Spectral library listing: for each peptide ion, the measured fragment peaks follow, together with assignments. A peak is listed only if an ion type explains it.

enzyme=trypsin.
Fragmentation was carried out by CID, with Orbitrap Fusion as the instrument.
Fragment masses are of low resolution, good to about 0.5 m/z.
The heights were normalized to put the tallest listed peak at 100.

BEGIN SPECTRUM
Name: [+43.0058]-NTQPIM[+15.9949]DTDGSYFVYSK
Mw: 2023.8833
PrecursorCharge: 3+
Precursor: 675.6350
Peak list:
234.16 / 12% y2
369.12 / 12% b3-H2O
397.18 / 39% y3
471.82 / 26% b8-H2O++
496.26 / 20% y4
529.28 / 23% b9-H2O++
557.82 / 15% b10-H2O++
601.26 / 40% b11-H2O++
643.29 / 52% y5
644.24 / 13% y5 M+1
682.78 / 14% b12-H2O++
714.89 / 10% y12++
756.41 / 26% b13-H2O++
806.07 / 100% b14-H2O++
810.90 / 18% y14-H2O++
814.89 / 28% b14++
819.96 / 57% y14++
883.93 / 15% y15++
887.46 / 37% b15-H2O++
893.41 / 9% y7
896.48 / 21% b15++
934.49 / 26% y16++
950.37 / 31% y8
1065.37 / 24% y9
1066.37 / 11% y9 M+1
END SPECTRUM
Estimated probability: 85%